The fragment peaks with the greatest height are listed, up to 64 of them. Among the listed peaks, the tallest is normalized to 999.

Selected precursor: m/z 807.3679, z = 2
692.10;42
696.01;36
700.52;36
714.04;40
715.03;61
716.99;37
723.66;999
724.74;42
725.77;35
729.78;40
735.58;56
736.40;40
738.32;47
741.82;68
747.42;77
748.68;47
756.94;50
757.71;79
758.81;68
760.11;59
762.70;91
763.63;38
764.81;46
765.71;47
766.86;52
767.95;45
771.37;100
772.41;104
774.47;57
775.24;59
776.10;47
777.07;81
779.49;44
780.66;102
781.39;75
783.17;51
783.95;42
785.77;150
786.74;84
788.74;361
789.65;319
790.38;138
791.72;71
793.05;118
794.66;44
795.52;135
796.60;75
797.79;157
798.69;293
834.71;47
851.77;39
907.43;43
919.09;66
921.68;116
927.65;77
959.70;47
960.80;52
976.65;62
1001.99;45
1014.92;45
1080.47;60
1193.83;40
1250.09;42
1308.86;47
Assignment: APHDLYENYYNSK (confidence 0.90)
Precursor mass error: +3.4 ppm
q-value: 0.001
Neutral mass: 1612.721 Da
Order taken from the database: A1-P2, H3-L5, Y6-E7, N8-K13
Ion assignments:
692.10;42 = n/a
696.01;36 = n/a
700.52;36 = n/a
714.04;40 = n/a
715.03;61 = n/a
716.99;37 = n/a
723.66;999 = y11++
724.74;42 = n/a
725.77;35 = n/a
729.78;40 = n/a
735.58;56 = n/a
736.40;40 = n/a
738.32;47 = n/a
741.82;68 = n/a
747.42;77 = n/a
748.68;47 = n/a
756.94;50 = n/a
757.71;79 = n/a
758.81;68 = n/a
760.11;59 = n/a
762.70;91 = n/a
763.63;38 = n/a
764.81;46 = n/a
765.71;47 = n/a
766.86;52 = n/a
767.95;45 = n/a
771.37;100 = y6-NH3
772.41;104 = n/a
774.47;57 = n/a
775.24;59 = n/a
776.10;47 = n/a
777.07;81 = n/a
779.49;44 = n/a
780.66;102 = n/a
781.39;75 = n/a
783.17;51 = n/a
783.95;42 = n/a
785.77;150 = n/a
786.74;84 = n/a
788.74;361 = y6
789.65;319 = n/a
790.38;138 = n/a
791.72;71 = n/a
793.05;118 = n/a
794.66;44 = n/a
795.52;135 = n/a
796.60;75 = n/a
797.79;157 = n/a
798.69;293 = prec-H2O++
834.71;47 = n/a
851.77;39 = n/a
907.43;43 = n/a
919.09;66 = n/a
921.68;116 = n/a
927.65;77 = n/a
959.70;47 = n/a
960.80;52 = n/a
976.65;62 = n/a
1001.99;45 = n/a
1014.92;45 = n/a
1080.47;60 = y8
1193.83;40 = n/a
1250.09;42 = n/a
1308.86;47 = n/a

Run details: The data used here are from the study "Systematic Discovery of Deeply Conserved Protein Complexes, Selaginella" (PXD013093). The analysed material came from Selaginella moellendorffii. Experimental condition: run type: fraction series; material: green tissue; extract: native protein extract, size exclusion chromatography; fraction: SEC fraction 20. Enzyme used for proteolysis: trypsin. Which instrument? Orbitrap Fusion Lumos. Expect fragment mass errors of up to 0.5 m/z.